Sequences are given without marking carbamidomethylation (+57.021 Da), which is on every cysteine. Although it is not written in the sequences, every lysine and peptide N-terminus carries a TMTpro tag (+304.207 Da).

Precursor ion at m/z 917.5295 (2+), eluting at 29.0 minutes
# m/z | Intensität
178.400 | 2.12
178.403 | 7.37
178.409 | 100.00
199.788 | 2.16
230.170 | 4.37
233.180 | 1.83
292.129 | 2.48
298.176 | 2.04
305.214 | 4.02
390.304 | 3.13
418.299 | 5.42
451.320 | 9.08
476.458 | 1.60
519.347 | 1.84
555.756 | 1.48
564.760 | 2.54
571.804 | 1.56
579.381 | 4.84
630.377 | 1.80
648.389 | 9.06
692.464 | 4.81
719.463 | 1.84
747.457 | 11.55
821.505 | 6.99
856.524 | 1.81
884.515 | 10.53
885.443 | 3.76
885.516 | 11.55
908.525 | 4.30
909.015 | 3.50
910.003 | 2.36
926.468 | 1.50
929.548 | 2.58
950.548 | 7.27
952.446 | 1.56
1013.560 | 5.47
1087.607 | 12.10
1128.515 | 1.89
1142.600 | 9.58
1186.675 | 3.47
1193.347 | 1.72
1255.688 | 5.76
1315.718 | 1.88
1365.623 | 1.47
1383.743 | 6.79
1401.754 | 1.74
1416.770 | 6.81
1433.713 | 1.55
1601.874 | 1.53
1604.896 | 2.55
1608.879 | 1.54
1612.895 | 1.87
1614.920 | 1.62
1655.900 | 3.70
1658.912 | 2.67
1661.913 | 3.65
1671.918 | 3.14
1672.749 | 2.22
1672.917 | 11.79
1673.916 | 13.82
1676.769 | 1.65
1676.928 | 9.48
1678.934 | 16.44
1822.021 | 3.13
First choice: LTEVHEELQK
How sure: 99%
Modifications: only the fixed ones | Elemental formula: C69[13C]14H138N16[15N]4O25 | Calculated mass: 1833.0493 Da | Precursor mass error: -2.6 ppm | Explained intensity: 41% | Backbone bonds with an ion: 9 of 9 | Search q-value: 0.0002 | Protein's organism: Homo sapiens
Fragment matches:
305.214,whole tag
390.304,a1
418.299,b1
451.320,y1
519.347,b2
571.804,b7^2+
579.381,y2
630.377,b3-18
648.389,b3
692.464,y3
719.463,a4
747.457,b4
821.505,y4
856.524,a5
884.515,b5
885.516,b5 13C
908.525,p-18^2+
909.015,p-17^2+
950.548,y5
1013.560,b6
1087.607,y6
1142.600,b7
1186.675,y7
1255.688,b8
1315.718,y8
1383.743,b9
1416.770,y9

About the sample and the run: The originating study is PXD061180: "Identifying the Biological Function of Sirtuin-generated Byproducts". The sample under study is from Homo sapiens. Sample details: strain: HCT116; material: cell lysate; extract: soluble fraction after 48-58 °C heat gradient; multiplexed treatments: water control, O-acetyl-ADP-ribose, ADP-ribose, nicotinamide, NAD, AMP (1 mM each). Digestion protease: trypsin. Setup: Orbitrap Fusion Lumos, HCD.